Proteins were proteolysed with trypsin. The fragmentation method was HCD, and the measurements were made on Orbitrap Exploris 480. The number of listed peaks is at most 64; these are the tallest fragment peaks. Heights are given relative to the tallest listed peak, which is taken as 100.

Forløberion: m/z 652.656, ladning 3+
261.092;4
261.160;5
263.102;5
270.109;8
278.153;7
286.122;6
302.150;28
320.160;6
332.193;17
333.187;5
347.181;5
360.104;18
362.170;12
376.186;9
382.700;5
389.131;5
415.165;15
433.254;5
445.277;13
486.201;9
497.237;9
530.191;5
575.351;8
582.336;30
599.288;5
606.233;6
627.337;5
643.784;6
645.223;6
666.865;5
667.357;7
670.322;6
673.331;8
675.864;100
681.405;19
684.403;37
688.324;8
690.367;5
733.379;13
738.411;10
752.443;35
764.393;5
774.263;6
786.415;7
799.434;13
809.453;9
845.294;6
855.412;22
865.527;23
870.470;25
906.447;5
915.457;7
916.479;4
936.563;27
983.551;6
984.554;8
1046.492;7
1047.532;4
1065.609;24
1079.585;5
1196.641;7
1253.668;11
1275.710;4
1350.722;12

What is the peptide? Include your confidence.
FVDEDPGMEALAVHINAK (confidence 0.99)

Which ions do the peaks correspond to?
* 261.092 = int(ME)
* 270.109 = int(DPG)
* 286.122 = int(PGM)
* 332.193 = y3
* 360.104 = int(DED)
* 362.170 = b3
* 415.165 = int(PGME)
* 445.277 = y4
* 486.201 = int(PGMEA)
* 582.336 = y5
* 599.288 = int(PGMEAL)
* 627.337 = y12++
* 666.865 = y13-H2O++
* 667.357 = y13-NH3++
* 675.864 = y13++
* 681.405 = y6
* 733.379 = y14++
* 752.443 = y7
* 855.412 = y16++
* 865.527 = y8
* 936.563 = y9
* 1065.609 = y10
* 1196.641 = y11
* 1253.668 = y12
* 1350.722 = y13

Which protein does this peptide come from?
exoribonuclease II (MXAN_0024, Q1DGB6), residues 509 to 526.

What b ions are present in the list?
b3.

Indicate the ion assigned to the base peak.
The signal at m/z 675.864 corresponds to y13++, namely the last 13 residues (PGMEALAVHINAK), charge 2+.